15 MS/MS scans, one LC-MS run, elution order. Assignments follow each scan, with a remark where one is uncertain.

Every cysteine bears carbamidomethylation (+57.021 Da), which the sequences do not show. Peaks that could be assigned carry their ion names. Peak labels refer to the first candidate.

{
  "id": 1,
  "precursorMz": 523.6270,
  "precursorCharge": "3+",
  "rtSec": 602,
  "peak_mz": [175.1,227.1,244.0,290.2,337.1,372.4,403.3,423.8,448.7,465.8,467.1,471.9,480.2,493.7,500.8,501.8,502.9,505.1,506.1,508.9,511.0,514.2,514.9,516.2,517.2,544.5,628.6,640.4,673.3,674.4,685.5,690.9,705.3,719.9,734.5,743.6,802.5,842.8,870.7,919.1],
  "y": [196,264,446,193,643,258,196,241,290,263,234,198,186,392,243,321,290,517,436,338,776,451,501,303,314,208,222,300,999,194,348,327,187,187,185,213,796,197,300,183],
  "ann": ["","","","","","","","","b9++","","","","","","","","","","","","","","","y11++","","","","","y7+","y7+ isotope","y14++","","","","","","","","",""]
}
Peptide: AKKPLETGAPEASAAK
Posterior probability: 90%
Other possibilities: none in contention
Modified residues: none; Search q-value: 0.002; Species: Akkermansia muciniphila

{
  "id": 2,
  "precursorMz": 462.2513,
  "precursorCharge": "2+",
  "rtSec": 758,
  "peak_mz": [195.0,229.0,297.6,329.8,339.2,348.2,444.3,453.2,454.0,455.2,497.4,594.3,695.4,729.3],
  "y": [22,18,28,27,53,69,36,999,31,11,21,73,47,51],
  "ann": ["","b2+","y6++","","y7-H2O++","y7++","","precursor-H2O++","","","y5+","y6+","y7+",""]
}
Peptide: LDTPPAGPR
Posterior probability: 90%
Other possibilities: none in contention
Modified residues: none; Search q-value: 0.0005; Species: Akkermansia muciniphila

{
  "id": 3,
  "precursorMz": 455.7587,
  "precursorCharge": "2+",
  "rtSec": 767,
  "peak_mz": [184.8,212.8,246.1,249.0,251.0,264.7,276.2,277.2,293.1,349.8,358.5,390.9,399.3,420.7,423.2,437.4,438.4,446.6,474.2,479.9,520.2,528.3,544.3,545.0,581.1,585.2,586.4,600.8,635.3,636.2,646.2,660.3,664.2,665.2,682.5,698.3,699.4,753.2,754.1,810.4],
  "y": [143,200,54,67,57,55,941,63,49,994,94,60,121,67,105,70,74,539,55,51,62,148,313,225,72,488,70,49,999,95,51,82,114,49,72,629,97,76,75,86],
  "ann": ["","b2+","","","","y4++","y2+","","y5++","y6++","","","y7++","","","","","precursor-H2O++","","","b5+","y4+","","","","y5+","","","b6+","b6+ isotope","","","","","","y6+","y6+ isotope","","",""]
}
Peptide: LVIGHDTR
Posterior probability: 99%
Other possibilities: none in contention
Modified residues: none; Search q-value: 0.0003; Species: Akkermansia muciniphila

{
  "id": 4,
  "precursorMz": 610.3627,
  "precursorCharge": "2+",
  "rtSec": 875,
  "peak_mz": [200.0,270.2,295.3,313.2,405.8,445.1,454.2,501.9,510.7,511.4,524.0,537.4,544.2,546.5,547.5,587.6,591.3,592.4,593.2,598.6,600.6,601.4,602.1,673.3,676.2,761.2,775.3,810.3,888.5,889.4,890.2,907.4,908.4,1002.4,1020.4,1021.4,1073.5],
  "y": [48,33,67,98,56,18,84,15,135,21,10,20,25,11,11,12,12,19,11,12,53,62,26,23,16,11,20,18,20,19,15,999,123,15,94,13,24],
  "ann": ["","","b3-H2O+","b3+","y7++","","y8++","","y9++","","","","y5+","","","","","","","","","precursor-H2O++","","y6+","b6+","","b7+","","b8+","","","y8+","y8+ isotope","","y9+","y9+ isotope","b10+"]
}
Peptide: AKIPHEVLNAK
Posterior probability: 99%
Other possibilities: none in contention
Modified residues: none; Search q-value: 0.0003; Species: Akkermansia muciniphila

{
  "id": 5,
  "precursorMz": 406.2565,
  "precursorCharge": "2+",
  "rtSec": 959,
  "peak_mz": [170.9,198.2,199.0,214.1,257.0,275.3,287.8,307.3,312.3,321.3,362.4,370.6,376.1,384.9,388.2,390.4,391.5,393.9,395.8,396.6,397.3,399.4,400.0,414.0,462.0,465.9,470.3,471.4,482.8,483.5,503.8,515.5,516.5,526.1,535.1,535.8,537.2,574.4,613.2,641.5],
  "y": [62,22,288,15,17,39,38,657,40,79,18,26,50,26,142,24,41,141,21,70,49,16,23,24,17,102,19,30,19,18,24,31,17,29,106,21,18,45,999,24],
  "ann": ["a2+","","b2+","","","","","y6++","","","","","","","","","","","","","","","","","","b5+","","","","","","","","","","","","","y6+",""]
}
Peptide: VVPGLQAK
Posterior probability: 85%
Other possibilities: none in contention
Modified residues: none; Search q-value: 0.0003; Species: Akkermansia muciniphila

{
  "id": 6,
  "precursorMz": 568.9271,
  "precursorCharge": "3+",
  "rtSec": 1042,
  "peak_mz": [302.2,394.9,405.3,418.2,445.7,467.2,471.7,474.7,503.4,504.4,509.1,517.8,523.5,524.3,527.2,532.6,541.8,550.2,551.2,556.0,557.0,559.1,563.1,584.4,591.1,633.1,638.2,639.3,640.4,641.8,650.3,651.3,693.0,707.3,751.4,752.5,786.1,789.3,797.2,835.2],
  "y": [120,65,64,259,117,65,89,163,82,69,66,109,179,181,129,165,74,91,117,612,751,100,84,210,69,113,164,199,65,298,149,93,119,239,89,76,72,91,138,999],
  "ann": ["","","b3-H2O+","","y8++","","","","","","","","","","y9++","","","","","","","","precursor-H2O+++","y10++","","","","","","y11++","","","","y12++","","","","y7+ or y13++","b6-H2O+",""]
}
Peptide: QYMDNYTGSVNEKR
Posterior probability: 90%
Other possibilities: none in contention
Modified residues: none; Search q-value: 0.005; Species: Akkermansia muciniphila

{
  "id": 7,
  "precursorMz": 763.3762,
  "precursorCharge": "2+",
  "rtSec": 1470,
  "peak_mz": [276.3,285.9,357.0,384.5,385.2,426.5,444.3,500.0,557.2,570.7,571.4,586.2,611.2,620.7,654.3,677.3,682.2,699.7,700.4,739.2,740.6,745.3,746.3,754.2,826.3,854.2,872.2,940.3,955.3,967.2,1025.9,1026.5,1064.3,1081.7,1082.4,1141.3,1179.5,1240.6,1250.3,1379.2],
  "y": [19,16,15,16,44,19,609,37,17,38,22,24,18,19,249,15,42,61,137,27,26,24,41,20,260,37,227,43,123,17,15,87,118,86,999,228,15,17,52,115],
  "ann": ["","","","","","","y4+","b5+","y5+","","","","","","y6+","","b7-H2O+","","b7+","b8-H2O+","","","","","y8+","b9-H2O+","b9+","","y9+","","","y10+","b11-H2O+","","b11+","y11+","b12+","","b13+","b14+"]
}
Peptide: GDLVDAEGDPIPAEK
Posterior probability: 99%
Other possibilities: none in contention
Modified residues: none; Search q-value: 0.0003; Species: Akkermansia muciniphila

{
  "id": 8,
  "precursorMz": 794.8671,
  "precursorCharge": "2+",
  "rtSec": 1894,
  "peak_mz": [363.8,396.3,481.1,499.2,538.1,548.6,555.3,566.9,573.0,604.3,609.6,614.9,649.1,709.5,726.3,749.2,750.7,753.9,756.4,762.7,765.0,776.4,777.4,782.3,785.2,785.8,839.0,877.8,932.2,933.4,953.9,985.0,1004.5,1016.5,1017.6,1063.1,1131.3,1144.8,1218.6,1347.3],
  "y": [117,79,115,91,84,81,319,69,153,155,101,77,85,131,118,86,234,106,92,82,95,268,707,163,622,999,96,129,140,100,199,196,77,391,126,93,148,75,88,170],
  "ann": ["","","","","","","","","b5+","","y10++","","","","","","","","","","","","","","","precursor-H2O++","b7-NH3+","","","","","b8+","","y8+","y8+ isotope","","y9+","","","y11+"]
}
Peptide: QLESDPWESINDR
Posterior probability: 90%
Other possibilities: none in contention
Modified residues: none; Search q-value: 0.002; Species: Akkermansia muciniphila

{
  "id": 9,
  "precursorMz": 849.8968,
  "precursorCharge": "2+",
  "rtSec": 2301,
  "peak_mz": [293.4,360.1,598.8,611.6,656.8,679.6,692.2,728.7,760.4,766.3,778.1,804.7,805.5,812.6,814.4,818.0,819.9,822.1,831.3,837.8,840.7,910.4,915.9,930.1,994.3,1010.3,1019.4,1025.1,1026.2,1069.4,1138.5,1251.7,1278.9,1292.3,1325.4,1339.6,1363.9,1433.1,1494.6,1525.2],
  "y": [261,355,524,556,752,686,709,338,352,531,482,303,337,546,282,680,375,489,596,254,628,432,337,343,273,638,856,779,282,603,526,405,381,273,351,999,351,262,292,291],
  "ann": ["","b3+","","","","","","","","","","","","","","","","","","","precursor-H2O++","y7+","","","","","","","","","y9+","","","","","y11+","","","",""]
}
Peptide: M[+15.9949]LVSNIDWDDYVGR
Posterior probability: 90%
Other possibilities: none in contention
Modified residues: oxidation on M1; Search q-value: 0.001; Species: Akkermansia muciniphila

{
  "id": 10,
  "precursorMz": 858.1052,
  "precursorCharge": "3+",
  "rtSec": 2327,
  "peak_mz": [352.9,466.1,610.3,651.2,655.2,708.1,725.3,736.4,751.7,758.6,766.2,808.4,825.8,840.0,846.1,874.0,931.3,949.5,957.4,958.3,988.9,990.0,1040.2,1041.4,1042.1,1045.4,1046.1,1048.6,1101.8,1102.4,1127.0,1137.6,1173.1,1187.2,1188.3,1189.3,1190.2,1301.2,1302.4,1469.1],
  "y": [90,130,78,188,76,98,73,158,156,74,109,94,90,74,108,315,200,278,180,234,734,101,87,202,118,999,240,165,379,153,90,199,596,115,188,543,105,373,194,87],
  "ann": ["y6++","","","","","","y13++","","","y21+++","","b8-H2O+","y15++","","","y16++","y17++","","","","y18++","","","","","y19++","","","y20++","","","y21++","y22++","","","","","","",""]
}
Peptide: QVAAILDDPEASDNDKSVALTMLR
Posterior probability: 90%
Other possibilities: none in contention
Modified residues: none; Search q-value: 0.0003; Species: Akkermansia muciniphila

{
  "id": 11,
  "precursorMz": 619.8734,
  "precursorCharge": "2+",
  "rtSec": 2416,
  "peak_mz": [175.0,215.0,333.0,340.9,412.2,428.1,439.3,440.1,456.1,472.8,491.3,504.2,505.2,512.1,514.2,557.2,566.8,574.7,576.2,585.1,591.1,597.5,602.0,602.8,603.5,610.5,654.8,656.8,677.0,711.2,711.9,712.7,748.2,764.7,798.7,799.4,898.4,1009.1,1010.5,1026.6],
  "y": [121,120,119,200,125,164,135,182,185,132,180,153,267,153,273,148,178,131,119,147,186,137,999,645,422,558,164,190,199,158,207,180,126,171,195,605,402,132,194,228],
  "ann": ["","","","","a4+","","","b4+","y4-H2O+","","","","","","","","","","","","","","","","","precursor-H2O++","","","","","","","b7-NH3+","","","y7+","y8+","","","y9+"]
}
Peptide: VLQVPDIDVLK
Posterior probability: 90%
Other possibilities: none in contention
Modified residues: none; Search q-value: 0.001; Species: Akkermansia muciniphila

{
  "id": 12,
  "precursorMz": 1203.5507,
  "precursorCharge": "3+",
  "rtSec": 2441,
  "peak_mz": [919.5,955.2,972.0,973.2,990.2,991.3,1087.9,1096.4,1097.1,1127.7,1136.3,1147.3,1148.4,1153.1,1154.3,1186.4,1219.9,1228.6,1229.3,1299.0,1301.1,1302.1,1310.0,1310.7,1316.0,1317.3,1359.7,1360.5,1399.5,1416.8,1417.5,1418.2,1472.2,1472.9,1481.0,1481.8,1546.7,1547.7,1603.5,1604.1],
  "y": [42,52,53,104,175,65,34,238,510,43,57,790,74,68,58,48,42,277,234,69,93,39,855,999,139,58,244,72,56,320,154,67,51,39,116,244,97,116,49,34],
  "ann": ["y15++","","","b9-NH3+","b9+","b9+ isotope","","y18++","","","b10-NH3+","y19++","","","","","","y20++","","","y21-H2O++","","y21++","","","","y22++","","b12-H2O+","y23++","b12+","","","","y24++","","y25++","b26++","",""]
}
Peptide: LDSSNMENVYYTPQEFDEQSLFNENVKPDR
Posterior probability: 90%
Other possibilities: none in contention
Modified residues: none; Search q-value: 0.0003; Species: Akkermansia muciniphila

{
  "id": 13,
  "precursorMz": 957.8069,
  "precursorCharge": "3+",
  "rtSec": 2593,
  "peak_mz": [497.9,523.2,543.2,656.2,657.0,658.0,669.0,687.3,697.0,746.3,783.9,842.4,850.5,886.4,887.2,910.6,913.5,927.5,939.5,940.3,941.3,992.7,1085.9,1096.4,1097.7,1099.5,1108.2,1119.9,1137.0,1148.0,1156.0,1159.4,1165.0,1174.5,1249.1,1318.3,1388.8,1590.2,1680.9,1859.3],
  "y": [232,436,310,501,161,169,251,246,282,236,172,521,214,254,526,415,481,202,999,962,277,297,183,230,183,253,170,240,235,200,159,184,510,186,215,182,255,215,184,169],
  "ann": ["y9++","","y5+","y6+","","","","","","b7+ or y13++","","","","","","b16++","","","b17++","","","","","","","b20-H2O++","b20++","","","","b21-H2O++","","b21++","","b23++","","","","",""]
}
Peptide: MNSVISNTAEFGEYYNGPQILPAEVK
Posterior probability: 60%
Other possibilities: none in contention

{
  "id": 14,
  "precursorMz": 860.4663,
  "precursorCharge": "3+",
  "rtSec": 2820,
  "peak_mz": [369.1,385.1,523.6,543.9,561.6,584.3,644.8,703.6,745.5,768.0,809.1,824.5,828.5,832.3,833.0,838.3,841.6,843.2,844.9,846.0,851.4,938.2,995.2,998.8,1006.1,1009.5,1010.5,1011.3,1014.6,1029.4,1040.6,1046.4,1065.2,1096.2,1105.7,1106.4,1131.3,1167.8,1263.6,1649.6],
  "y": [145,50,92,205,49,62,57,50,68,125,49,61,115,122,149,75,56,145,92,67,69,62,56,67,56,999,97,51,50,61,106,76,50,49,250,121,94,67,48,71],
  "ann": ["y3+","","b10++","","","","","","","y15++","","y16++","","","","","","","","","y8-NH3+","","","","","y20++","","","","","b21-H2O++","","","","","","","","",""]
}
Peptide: DVFSIPSVSLPGQAPDTTVSVLPPR
Posterior probability: 60%
Other possibilities: none in contention

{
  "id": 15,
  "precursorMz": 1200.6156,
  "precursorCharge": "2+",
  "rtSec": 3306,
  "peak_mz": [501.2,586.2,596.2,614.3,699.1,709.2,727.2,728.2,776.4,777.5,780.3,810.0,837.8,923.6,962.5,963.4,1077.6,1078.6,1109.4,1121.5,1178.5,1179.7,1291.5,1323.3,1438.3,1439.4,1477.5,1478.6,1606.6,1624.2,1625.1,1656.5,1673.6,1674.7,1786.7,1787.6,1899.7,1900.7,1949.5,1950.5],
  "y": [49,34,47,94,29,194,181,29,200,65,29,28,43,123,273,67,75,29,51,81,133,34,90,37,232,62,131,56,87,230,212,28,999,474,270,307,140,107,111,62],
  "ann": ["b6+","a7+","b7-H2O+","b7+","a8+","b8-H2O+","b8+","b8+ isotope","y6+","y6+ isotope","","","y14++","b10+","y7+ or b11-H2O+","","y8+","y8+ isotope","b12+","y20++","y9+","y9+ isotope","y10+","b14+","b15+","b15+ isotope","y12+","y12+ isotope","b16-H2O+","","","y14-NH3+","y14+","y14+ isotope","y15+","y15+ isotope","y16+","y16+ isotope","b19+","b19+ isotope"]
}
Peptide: TGGEGVILPVGEITDWPDIEFR
Posterior probability: 99%
Other possibilities: none in contention
Modified residues: none; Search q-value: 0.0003; Species: Akkermansia muciniphila

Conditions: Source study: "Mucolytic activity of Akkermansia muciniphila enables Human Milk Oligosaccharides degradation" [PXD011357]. Sample from Akkermansia muciniphila ATCC BAA-835. Conditions of this sample: strain: Muc T (ATCC BAA-835); material: cells; genotype: wild type; medium: basal medium with 0.5% purified mucin; time: 15 h. The digesting enzyme was trypsin. The instrument in this experiment was LTQ Orbitrap; ions were fragmented by CID. Low-resolution MS/MS; allow 0.5 m/z on fragment masses.